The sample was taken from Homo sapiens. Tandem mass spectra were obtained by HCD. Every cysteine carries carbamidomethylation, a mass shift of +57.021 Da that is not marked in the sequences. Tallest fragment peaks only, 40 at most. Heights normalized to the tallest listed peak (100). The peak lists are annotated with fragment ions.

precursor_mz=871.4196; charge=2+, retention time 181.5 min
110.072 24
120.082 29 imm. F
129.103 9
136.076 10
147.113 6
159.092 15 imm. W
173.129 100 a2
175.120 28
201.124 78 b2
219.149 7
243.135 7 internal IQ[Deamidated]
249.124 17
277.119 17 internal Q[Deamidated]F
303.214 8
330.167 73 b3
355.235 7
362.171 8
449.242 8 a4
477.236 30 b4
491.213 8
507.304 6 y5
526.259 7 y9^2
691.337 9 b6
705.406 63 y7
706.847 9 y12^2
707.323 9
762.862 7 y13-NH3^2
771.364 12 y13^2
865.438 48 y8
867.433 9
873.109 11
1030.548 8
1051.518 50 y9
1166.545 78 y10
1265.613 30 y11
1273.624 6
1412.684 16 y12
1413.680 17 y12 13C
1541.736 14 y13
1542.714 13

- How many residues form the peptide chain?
  15 residues long.

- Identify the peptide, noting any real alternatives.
  SIQ[Deamidated]FVDWCPTGFKVG
P(correct): 99%

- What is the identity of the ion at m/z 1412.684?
  m/z 1412.684 is due to y12, that is, the last 12 residues (FVDWCPTGFKVG), charge 1+.

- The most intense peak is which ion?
  The peak at m/z 173.129 is a2: the first 2 residues (SI), charge 1+, minus CO.

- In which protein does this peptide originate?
  Tubulin alpha-1B chain (TUBA1B, P68363), residues 340 to 354; number of other genes with the same peptide: 1.